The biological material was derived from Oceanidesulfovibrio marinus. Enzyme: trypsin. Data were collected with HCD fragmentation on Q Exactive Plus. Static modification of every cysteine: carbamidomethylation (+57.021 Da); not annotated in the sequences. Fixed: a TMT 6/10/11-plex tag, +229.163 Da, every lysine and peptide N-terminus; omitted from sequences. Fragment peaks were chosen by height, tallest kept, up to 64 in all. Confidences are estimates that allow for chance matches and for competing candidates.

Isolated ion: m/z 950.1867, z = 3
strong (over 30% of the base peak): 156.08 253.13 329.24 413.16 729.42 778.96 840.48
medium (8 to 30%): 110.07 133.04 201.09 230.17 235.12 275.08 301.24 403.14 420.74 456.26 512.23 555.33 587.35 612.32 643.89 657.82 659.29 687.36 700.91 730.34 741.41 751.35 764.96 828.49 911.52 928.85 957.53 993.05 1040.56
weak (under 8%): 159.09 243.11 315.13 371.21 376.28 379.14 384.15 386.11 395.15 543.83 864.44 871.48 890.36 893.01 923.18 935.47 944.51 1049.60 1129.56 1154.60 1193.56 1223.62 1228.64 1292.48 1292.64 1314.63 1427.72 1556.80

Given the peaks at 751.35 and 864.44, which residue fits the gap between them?
A residue mass of 113.08, that of leucine or isoleucine (L/I), matches the observed gap of 113.09.

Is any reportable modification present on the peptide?
Yes. To be listed: oxidation on M20.

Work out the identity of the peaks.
{"751.35": "y6", "864.44": "y7", "935.47": "y8", "1193.56": "y10", "543.83": "b6^2+", "587.35": "b7^2+", "643.89": "b8^2+", "700.91": "b9^2+", "729.42": "b10^2+", "778.96": "b11^2+", "828.49": "b12^2+", "893.01": "b13^2+", "957.53": "b14^2+", "993.05": "b15^2+", "1049.60": "b16^2+", "687.36": "y6-64", "871.48": "y8-64", "1129.56": "y10-64", "1228.64": "y11-64", "928.85": "p-64^3+", "944.51": "p-17^3+", "230.17": "whole tag"}

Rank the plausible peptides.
{"AKEEGISLNGVVEEALPNAM[Oxidation]FR": "confident"}

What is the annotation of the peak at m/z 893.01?
mz=893.01; ion=b13^2+; description=the first 13 residues (AKEEGISLNGVVE), charge 2+

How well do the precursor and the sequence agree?
The error is +6.2 ppm, given a calculated m/z of 950.1808.